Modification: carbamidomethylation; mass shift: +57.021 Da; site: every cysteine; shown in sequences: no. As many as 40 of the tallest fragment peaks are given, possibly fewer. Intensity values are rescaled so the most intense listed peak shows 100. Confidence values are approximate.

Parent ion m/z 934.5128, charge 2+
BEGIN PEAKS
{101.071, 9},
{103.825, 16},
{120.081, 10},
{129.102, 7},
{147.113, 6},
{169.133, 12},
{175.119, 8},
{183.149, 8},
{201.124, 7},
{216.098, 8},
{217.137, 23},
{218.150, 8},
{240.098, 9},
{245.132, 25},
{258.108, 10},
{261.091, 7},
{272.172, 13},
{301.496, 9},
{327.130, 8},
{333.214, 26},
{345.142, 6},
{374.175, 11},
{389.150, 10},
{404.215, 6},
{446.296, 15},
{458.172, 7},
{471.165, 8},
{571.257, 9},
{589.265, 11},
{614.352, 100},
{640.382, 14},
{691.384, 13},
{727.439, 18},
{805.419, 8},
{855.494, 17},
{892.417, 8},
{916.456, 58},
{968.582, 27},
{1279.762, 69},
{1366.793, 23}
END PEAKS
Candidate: IMEQSPTLLQIPLGEAK [firm]
Chemical formula: C83H142N20O26S | Monoisotopic mass: 1867.0125 Da | Precursor error: -0.8 ppm | Bonds covered: 11 of 16 | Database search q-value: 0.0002 | Protein: RAB11 family interacting protein 5 (RAB11FIP5, A0A8V0Z6Q7) | Stretches of unproven order: I1-M2, P6-L8, P12-L13, G14-E15
Explained peaks:
imm Q: 101.071
y1-H2O: 129.102
y1: 147.113
y2-NH3: 201.124
internal QS: 216.098
a2: 217.137
y2: 218.150
internal EQ-H2O: 240.098
b2: 245.132
internal EQ: 258.108
internal ME: 261.091
internal EQS-H2O: 327.130
internal EQS: 345.142
b3: 374.175
internal MEQ: 389.150
y4: 404.215
b5-H2O: 571.257
b5: 589.265
y6: 614.352
y12(2+): 640.382
y7: 727.439
y8: 855.494
y9: 968.582
y12: 1279.762
y13: 1366.793

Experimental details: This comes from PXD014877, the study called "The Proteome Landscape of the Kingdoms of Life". Protein cleavage by trypsin. Spectra were recorded on Q Exactive using HCD fragmentation.